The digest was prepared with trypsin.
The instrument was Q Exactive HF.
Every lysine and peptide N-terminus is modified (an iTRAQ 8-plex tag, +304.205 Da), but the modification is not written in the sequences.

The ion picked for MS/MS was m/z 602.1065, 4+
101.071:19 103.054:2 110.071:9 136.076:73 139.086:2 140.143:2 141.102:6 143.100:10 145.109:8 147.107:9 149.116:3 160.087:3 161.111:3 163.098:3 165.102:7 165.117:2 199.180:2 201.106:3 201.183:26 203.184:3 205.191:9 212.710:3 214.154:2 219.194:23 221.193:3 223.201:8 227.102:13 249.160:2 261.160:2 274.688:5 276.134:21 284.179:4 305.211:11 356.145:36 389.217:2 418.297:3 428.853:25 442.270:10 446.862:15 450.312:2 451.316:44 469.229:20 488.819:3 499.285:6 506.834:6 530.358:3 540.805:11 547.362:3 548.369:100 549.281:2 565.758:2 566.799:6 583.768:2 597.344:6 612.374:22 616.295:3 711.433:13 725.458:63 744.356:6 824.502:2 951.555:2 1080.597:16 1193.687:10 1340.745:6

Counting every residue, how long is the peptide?
The peptide has 15 residues.

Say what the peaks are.
101.071 is immonium Q, 110.071 is immonium H, 136.076 is immonium Y, 227.102 is int. PE, 261.160 is int. LF, 274.688 is y(2)(2+), 276.134 is int. FQ, 305.211 is cleaved tag, 356.145 is int. PEE, 389.217 is int. LFQ, 442.270 is b(1), 451.316 is y(1), 469.229 is int. IPEE, 530.358 is y(2)-18, 540.805 is b(7)(2+), 548.369 is y(2), 597.344 is b(8)(2+), 612.374 is b(3), 616.295 is int. PEELF, 711.433 is y(3), 725.458 is b(4), 744.356 is int. PEELFQ, 951.555 is b(6), 1080.597 is b(7), 1193.687 is b(8), 1340.745 is b(9)

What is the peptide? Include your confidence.
HGIIPEELFQLLYPK [confident]

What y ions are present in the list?
y1, y2 and y3.

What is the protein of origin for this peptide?
ATP synthase subunit b (A0A3Q1FXG5), residues 52 to 66.